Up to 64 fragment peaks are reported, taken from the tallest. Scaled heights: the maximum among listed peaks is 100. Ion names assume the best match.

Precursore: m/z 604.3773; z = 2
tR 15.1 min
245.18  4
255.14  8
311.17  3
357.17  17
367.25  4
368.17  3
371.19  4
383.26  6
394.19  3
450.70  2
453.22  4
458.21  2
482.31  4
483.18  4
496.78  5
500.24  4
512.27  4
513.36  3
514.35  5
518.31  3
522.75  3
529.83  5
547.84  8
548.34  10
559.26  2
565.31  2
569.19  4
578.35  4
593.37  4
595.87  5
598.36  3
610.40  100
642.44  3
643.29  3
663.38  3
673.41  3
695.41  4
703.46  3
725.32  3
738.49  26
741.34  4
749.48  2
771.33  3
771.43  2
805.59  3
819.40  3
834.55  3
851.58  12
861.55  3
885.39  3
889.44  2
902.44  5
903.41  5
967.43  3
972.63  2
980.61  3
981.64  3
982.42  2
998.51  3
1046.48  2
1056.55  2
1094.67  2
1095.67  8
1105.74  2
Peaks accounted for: {"513.36": "y4", "610.40": "y5", "738.49": "y6", "851.58": "y7", "980.61": "y8", "1094.67": "y9", "547.84": "y9++", "357.17": "b3", "598.36": "b5", "695.41": "b6", "255.14": "y2-NH3", "593.37": "y5-NH3", "834.55": "y7-NH3", "482.31": "y8-NH3++", "595.87": "precursor-NH3++", "548.34": "y9++ 13C"}
Assignment: INELKPLKPR
How sure: 90%
Other contenders: INELKPIKPR (10%)
Mass alone cannot separate the I and L versions.
Mods: none; Chemical formula: C55H98N16O14; Calculated monoisotopic mass: 1206.7448 Da; Backbone bonds with an ion: 6 of 9; Order not shown by the fragments: L7-R10

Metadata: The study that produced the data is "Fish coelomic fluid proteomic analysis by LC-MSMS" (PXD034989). Digestion: trypsin. MS/MS acquired on timsTOF Pro.